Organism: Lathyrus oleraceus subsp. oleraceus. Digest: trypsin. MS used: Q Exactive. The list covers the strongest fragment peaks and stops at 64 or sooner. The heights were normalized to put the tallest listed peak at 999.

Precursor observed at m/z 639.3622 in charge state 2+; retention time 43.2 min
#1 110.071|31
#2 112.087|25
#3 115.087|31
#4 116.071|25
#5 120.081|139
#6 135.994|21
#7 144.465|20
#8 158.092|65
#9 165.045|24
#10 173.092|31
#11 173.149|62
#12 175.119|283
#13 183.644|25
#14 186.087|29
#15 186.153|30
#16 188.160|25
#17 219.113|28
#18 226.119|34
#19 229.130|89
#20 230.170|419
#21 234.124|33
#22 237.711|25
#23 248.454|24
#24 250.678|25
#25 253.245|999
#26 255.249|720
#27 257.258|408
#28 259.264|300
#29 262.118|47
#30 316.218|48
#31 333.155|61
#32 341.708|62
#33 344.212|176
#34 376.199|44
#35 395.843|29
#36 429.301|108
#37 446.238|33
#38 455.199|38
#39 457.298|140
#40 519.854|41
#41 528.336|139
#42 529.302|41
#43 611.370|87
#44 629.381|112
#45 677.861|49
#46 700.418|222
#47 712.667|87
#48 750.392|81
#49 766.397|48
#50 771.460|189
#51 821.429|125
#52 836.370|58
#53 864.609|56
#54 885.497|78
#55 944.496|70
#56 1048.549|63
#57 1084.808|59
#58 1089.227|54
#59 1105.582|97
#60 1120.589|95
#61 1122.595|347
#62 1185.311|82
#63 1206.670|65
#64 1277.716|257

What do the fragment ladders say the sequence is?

Precursor m/z 639.3622 at 2+ works out to 1276.710 Da neutral mass.

y ladder as read from the C-terminus, with water plus a proton (19.018) as the base:
y1 175.119: +156.101 = R
y 750.392: +575.273 = a gap (residues unknown)
y 821.429: +71.037 = A
From the last y ion to the intact peptide (MH+): 456.29 = possibly A + R, or L/I + N, or Q + V, after taking off the terminal +229.16 (order not shown)

b series, N-terminal residue first, counted from a proton (1.007):
b1 344.212: +343.205 = N with the terminal +229.16
b2 457.298: +113.086 = L/I
b3 528.336: +71.038 = A
b4 629.381: +101.045 = T
b5 700.418: +71.037 = A
b6 771.460: +71.042 = A
b7 885.497: +114.037 = N
Gap from the last b ion to MH+ - H2O: 374.21 = a gap (residues unknown)

Between the cleavages of b 885.497 and y 175.119, by the precursor mass: 218.11 = possibly A + F (order not shown)

Partial sequence: [+229.1629]-NLATAAN<gap 218.11>R. L = Leu or Ile.

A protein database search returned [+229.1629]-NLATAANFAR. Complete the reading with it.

FA weighs 218.106, for the gap of 218.11.
The peptide's calculated mass is 1276.709 Da.

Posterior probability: 99%
Peaks accounted for:
230.170 cleaved tag
175.119 y1
1277.716 p
700.418 b5
771.460 b6
344.212 b1
457.298 b2
528.336 b3
120.081 Imm-F
821.429 y8
629.381 b4
429.301 a2
229.130 y2-NH3
611.370 b4-H2O
750.392 y7
885.497 b7
158.092 y1-NH3
333.155 int ANF
316.218 a1
376.199 y3-NH3
112.087 Imm-R-NH3